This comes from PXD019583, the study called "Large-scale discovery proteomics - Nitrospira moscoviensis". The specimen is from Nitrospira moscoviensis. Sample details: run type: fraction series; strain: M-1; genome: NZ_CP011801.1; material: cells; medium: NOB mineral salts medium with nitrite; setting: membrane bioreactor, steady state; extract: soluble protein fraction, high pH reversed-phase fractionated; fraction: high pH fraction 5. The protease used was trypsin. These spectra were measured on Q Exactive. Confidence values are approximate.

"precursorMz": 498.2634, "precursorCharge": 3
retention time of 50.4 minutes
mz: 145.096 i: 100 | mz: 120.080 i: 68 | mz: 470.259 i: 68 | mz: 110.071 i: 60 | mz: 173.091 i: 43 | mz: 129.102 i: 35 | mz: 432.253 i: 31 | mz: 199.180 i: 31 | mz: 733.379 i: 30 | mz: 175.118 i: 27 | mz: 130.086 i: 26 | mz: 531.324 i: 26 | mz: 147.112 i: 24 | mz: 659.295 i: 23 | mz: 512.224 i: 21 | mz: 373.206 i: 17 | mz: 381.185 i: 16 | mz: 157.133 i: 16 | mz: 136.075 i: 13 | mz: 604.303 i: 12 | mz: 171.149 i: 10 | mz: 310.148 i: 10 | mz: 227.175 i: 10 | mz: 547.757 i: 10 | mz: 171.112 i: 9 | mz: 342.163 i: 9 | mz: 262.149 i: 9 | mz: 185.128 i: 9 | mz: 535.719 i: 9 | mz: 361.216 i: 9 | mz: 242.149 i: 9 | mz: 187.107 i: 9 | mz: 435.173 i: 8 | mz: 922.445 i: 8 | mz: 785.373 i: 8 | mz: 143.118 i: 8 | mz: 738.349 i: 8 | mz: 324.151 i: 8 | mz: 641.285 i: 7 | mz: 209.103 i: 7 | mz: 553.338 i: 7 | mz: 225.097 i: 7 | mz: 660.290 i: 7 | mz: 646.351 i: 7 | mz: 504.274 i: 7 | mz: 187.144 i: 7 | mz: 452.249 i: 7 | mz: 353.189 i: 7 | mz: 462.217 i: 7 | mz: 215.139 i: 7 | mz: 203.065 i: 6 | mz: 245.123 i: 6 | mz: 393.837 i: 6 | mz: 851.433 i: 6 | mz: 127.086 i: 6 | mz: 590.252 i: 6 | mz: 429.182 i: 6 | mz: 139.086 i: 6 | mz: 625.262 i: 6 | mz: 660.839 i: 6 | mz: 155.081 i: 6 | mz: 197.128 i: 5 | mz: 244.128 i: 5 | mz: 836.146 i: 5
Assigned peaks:
* 147.11 = y1
* 373.21 = y3
* 187.11 = y3^2+
* 470.26 = y4
* 785.37 = y6
* 922.45 = y7
* 547.76 = y9^2+
* 604.30 = y10^2+
* 660.84 = y11^2+
* 173.09 = b2
* 129.10 = y1-18
* 130.09 = y1-17
* 452.25 = y4-18
* 155.08 = b2-18
* 553.34 = b6-18
* 145.10 = a2
* 157.13 = int(AL-28)
* 185.13 = int(AL)
* 187.14 = int(LT-28)
* 197.13 = int(LT-18)
* 199.18 = int(LL-28)
* 209.10 = int(AH)
* 215.14 = int(LT)
* 227.18 = int(LL)
* 310.15 = int(TAH)
* 324.15 = int(EPP)
* 110.07 = Imm-H
Interpretation: TALLTAHWEPPEK
Chance of being right: 0.99
Mods: none | Calculated mass: 1491.7722 Da | Precursor mass error: -2.5 ppm | Share of listed intensity explained: 55% | Backbone bonds with an ion: 8 of 12 | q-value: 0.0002 | Taxon: Nitrospira moscoviensis | Precursor neutral mass: 1491.768 Da
Looks chimeric with: HSGVMFVSDVAVSR/3 at m/z 497.58, with y1 175.12, b2 225.10, y2 262.15, y3 361.22, b4 381.19, y4 432.25, b5 512.22, y5 531.32, y6 646.35, b6 659.30, y7 733.38